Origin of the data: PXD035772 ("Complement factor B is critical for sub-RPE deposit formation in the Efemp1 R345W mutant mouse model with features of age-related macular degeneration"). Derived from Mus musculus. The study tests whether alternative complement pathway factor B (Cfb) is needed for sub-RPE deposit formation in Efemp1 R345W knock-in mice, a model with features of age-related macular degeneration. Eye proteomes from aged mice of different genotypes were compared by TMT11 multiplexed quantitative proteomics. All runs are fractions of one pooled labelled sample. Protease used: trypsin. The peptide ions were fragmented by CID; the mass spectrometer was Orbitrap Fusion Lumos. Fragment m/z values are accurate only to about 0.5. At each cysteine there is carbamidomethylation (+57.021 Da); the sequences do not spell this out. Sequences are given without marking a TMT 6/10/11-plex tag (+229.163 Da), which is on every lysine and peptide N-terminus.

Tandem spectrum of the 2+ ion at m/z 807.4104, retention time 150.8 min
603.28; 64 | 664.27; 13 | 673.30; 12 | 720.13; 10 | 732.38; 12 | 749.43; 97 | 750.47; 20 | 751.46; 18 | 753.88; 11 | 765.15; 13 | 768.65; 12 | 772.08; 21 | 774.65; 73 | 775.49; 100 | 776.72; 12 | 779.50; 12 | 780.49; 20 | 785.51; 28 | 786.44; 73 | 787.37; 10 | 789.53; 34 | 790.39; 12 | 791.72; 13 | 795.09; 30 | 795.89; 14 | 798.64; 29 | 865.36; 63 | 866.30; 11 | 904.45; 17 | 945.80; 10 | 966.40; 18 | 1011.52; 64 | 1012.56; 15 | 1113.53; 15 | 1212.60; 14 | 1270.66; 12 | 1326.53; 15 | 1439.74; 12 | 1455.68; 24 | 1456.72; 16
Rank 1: NSGDFDTFVNLR [99%]
Precursor error: +0.9 ppm
Measured neutral mass: 1612.806 Da
Identified fragments: 749.43 is y6 | 1011.52 is y8 | 1270.66 is y11 | 603.28 is b4 | 865.36 is b6 | 966.40 is b7 | 1113.53 is b8 | 1212.60 is b9 | 1326.53 is b10 | 1439.74 is b11 | 732.38 is b5-H2O or y6-NH3 | 798.64 is precursor-H2O++ | 866.30 is b6 iso1 | 1012.56 is y8 iso1